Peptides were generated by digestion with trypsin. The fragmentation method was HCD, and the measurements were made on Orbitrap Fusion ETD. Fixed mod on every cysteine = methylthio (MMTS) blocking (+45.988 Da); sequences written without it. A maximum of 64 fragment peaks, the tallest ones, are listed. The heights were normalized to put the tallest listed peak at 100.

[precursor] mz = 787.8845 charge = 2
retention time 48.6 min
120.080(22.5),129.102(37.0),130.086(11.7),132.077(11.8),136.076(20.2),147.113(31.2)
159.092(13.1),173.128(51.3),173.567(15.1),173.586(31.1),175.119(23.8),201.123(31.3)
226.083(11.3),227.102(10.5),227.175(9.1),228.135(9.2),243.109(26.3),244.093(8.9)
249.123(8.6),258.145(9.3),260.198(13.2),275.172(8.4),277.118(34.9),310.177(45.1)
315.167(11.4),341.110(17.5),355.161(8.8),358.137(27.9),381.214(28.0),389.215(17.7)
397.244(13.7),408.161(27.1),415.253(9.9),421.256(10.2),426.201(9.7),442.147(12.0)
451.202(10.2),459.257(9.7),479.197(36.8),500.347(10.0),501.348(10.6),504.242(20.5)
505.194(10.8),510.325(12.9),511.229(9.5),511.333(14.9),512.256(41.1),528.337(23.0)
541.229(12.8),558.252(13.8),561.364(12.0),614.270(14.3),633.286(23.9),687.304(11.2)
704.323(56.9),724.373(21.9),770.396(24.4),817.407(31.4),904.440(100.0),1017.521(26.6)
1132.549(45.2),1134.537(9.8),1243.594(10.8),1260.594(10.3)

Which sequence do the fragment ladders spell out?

Since the precursor at m/z 787.8845 has charge 2+, its neutral mass is 1573.754 Da.

y series, read from the C-terminus, beginning at water plus a proton (19.018):
y1 147.113: +128.095 = K
y2 275.172: +128.059 = Q
y3 389.215: +114.043 = N
y4 504.242: +115.027 = D
y5 633.286: +129.044 = E
y6 704.323: +71.037 = A
y7 817.407: +113.084 = L/I
y8 904.440: +87.033 = S
y9 1017.521: +113.081 = L/I
y10 1132.549: +115.028 = D
y11 1260.594: +128.045 = Q
Last y ion to MH+: 314.17 = possibly K + W

b ladder (N-terminus first), start = proton (1.007):
b2 201.123: +200.116 = possibly L/I + S, or T + V
b3 315.167: +114.044 = N
b5 558.252: +243.085 = possibly D + Q, or E + N, or G + W

Result: <200.116>NQDLSLAEDNQK, incomplete where a mass is shown. I and L are not distinguished.

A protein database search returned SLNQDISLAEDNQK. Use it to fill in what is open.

Gap 200.116 -> SL (200.116)
Peptide mass: 1573.758 Da (calculated).

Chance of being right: 99%
What each peak is:
y1 147.113
y2 275.172
y3 389.215
y4 504.242
y5 633.286
y6 704.323
y7 817.407
y8 904.440
y9 1017.521
y10 1132.549
y11 1260.594
b2 201.123
b3 315.167
b5 558.252
y1-H2O 129.102
y1-NH3 130.086
y2-NH3 258.145
y6-NH3 687.304
y11-NH3 1243.594
b4-NH3 426.201
b5-NH3 541.229
a2 173.128
int(LN) 228.135
int(NQ) 243.109
int(QD) 244.093
int(NQD) 358.137